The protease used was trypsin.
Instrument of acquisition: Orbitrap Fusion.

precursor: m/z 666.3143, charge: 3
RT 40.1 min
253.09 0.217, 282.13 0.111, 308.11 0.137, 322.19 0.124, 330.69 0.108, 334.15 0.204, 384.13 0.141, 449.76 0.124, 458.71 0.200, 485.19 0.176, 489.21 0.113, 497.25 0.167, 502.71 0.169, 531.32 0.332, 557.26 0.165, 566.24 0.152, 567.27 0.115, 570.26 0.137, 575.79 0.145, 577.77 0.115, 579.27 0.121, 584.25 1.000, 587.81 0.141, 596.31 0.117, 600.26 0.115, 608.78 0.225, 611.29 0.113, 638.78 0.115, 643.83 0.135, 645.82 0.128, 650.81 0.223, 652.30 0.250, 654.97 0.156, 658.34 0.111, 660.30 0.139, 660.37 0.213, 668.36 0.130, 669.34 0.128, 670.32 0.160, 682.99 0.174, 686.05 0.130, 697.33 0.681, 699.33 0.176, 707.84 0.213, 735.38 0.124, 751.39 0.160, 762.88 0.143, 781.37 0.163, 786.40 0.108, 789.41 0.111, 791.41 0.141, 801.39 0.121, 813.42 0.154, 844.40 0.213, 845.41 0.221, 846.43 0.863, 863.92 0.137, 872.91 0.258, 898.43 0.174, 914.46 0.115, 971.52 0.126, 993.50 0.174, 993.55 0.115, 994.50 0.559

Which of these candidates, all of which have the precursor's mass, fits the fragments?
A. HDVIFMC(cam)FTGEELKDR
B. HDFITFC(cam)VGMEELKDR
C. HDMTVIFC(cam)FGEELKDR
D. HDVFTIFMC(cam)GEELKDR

C: HDMTVIFC(cam)FGEELKDR. Series b and y, matched ions: 7 for A, 6 for B, 16 for C and 8 for D.

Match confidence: 99%
Peak annotations:
584.25 → b5
846.43 → y7
697.33 → b6
531.32 → y4
872.91 → y14²⁺
650.81 → y10²⁺
845.41 → b14-H2O²⁺
253.09 → b2
660.37 → y5
844.40 → b7
485.19 → b4
993.50 → y8
502.71 → b8²⁺
497.25 → y8²⁺
566.24 → b5-H2O
384.13 → b3
660.30 → p-H2O³⁺
308.11 → int. FC(cam)
863.92 → y14-H2O²⁺
669.34 → a6
789.41 → y6
330.69 → y5²⁺